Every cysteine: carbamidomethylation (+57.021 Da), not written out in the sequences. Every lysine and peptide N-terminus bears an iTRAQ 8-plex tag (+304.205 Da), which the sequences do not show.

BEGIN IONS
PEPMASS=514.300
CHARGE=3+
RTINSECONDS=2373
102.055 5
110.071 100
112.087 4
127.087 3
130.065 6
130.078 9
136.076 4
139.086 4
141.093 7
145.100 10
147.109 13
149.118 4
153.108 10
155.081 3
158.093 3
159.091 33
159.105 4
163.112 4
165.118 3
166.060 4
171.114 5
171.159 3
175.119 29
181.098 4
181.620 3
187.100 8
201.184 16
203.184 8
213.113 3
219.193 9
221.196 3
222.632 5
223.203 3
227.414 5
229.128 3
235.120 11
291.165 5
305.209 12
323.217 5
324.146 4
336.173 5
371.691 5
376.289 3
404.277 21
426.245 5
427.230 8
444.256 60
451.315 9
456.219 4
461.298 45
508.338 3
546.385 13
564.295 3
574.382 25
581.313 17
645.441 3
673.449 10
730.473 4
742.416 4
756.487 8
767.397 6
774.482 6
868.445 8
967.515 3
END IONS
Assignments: 110.071 imm(H); 444.256 y4; 461.298 b2; 159.091 imm(W); 175.119 y1; 574.382 b3; 404.277 b1; 581.313 y5; 546.385 a3; 235.120 internal HP; 673.449 b4; 756.487 b5-18; 427.230 y4-17; 868.445 y7; 767.397 y6; 291.165 y5^2; 171.114 internal GI; 222.632 y4^2; 426.245 y4-18; 324.146 internal WH; 112.087 imm(R-17); 158.093 y1-17; 564.295 y5-17; 376.289 a1; 967.515 y8; 229.128 y2-17
Possible sequences:
#1 VGIVTWHPTAR (99%)
PTMs: only the fixed ones
Calculated mass: 1539.8829 Da
Share of listed intensity explained: 67%
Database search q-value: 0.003
Observed mass: 1539.878 Da

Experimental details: This one is from Capra hircus. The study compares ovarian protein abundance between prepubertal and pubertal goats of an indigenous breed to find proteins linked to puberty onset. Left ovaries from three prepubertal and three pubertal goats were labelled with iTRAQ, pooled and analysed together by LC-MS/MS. Experimental condition: strain: Anhui white goat; material: ovary; itraq mix: prepubertal and pubertal ovaries. Protease used: trypsin. MS instrument: Q Exactive HF.